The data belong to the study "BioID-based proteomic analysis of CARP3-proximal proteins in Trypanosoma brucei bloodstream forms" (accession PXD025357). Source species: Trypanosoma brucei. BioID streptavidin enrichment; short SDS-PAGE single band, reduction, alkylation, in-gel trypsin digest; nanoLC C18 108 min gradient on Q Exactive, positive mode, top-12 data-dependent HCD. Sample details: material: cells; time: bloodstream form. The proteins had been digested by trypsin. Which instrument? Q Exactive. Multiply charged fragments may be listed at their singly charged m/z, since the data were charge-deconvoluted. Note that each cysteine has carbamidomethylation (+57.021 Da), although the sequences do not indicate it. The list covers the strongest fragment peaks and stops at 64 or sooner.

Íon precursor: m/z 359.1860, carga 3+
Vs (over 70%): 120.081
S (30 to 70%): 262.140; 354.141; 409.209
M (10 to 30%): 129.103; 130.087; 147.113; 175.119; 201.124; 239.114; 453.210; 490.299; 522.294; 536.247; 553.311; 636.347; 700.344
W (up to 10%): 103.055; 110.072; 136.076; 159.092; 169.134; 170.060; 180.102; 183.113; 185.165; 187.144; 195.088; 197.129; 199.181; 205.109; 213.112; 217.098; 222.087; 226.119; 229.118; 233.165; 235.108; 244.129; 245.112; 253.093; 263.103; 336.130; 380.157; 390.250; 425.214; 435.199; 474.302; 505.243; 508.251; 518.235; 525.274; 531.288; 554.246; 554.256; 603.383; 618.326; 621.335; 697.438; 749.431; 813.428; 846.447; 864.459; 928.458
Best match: THDVTIFDK (99%)
PTMs: none | Formula: C48H74N12O16 | Matched intensity: 61% | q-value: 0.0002 | Measured neutral mass: 1074.536 Da | Residues the ladder does not order: T1-H2
Peaks accounted for:
147.113  y1
262.140  y2
409.209  y3
205.109  y3²⁺
522.294  y4
239.114  b2
354.141  b3
453.210  b4
554.256  b5
129.103  y1-H2O
130.087  y1-NH3
244.129  y2-H2O
245.112  y2-NH3
336.130  b3-H2O
435.199  b4-H2O
536.247  b5-H2O
425.214  a4
183.113  internal VT-H2O
201.124  internal VT
235.108  internal FD-CO
253.093  internal HD
263.103  internal FD
110.072  immonium H
120.081  immonium F